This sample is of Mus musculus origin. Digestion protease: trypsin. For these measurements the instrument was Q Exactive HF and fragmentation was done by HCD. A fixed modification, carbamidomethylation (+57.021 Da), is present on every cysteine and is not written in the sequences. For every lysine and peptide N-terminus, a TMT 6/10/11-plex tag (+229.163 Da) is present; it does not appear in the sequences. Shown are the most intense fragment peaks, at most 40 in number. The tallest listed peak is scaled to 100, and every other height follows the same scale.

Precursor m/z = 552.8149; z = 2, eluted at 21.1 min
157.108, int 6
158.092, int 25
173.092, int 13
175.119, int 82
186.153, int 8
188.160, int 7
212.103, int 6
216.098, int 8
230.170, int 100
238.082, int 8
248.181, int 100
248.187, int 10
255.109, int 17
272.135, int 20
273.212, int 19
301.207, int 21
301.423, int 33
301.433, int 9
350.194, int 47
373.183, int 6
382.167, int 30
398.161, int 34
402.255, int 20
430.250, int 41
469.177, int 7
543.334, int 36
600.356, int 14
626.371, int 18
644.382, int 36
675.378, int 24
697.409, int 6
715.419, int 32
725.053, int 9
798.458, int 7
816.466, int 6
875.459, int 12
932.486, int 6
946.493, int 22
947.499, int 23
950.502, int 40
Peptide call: AELTATNR
Conf.: 0.99
Mods: only the fixed ones
Chemical formula: C43[13C]4H82N13[15N]O16
Calculated mass: 1103.6138 Da
Explained intensity: 54%
Backbone bonds with an ion: 7 of 7
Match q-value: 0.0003
Protein match: Kazrin (Kazn, Q69ZS8)
Protein positions: 28-35
Protein's organism: Mus musculus
Precursor neutral mass: 1103.615 Da
Order not fixed by the main ion series: none
Assignments:
m/z 230.17: intact tag
m/z 175.12: y1
m/z 430.25: b2
m/z 644.38: b4
m/z 543.33: b3
m/z 715.42: b5
m/z 158.09: y1-NH3
m/z 675.38: y6
m/z 301.21: b1
m/z 402.26: a2
m/z 272.14: y2-NH3
m/z 273.21: a1
m/z 626.37: b4-H2O
m/z 173.09: internal-TA
m/z 216.10: internal-TN
m/z 798.46: b6-H2O
m/z 697.41: b5-H2O
m/z 816.47: b6
m/z 373.18: y3-NH3
m/z 157.11: y1-H2O